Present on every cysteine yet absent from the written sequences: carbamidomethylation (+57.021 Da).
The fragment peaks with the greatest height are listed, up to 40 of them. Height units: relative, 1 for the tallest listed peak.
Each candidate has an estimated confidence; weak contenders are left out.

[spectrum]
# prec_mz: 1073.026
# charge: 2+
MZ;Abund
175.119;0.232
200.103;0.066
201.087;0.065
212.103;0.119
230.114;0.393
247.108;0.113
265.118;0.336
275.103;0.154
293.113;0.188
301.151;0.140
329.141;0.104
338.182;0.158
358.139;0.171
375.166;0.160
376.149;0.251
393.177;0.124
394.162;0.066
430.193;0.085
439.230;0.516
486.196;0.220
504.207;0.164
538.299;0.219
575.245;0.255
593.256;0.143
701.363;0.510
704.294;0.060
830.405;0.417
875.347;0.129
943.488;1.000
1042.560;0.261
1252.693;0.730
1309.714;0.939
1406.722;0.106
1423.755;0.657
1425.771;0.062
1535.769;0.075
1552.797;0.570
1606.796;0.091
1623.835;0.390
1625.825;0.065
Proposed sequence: EYTQAENGPLVLEYVTYR, probability 0.99
Modifications: none
Molecular formula: C97H145N23O32
Explained intensity: 92%
Cleavages seen: 15 of 17
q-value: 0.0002
Protein's organism: Verticillium dahliae
Precursor neutral mass: 2144.037 Da
Fragment ions:
m/z 943.488: y(7)
m/z 1309.714: y(11)
m/z 1252.693: y(10)
m/z 1423.755: y(12)
m/z 1552.797: y(13)
m/z 439.230: y(3)
m/z 701.363: y(5)
m/z 830.405: y(6)
m/z 230.114: internal-TQ
m/z 1623.835: y(14)
m/z 265.118: a(2)
m/z 1042.560: y(8)
m/z 575.245: b(5)-H2O
m/z 376.149: b(3)-H2O
m/z 175.119: y(1)
m/z 538.299: y(4)
m/z 293.113: b(2)
m/z 504.207: b(4)-H2O
m/z 375.166: internal-YTQ-H2O
m/z 338.182: y(2)
m/z 275.103: b(2)-H2O
m/z 593.256: b(5)
m/z 301.151: internal-TQA
m/z 875.347: b(8)-H2O
m/z 393.177: internal-YTQ
m/z 212.103: internal-TQ-H2O
m/z 1406.722: y(12)-NH3
m/z 430.193: internal-TQAE
m/z 1535.769: y(13)-NH3
m/z 200.103: internal-QA
m/z 394.162: b(3)
m/z 201.087: internal-AE
m/z 704.294: b(6)-H2O

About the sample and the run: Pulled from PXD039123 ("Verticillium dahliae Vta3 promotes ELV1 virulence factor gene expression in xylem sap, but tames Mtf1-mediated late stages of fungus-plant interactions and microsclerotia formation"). Organism: Verticillium dahliae JR2. Conditions of this sample: strain: JR2; material: mycelium; medium: potato dextrose medium; time: 5 days growth; extract: GFP-Trap pull-down eluate. The protein sample was treated with trypsin for digestion. Spectra from Q Exactive HF. Fragment m/z values are singly charged equivalents where a charge could be assigned, and as recorded otherwise.